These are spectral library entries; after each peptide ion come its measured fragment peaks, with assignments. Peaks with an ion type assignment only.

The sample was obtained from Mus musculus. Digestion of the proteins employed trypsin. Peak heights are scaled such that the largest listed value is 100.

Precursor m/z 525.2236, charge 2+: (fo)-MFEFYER
-----
102.055 (6) "imm(E)",
104.053 (4) "imm(M)",
120.081 (100) "imm(F)",
136.076 (12) "imm(Y)",
158.092 (2) "y1-NH3",
175.119 (17) "y1",
249.123 (5) "internal FE-CO",
277.118 (8) "internal FE",
287.134 (3) "y2-NH3",
289.100 (10) "b2-H2O",
293.112 (2) "internal YE",
304.161 (6) "y2",
307.111 (11) "b2",
436.153 (3) "b3",
450.199 (3) "y3-NH3",
467.225 (17) "y3",
516.217 (4) "precursor-H2O^2",
597.261 (2) "y4-NH3",
614.292 (36) "y4",
725.323 (7) "y5-H2O",
726.315 (2) "y5-NH3",
743.335 (27) "y5",
890.399 (2) "y6"
-----
Match confidence: 0.85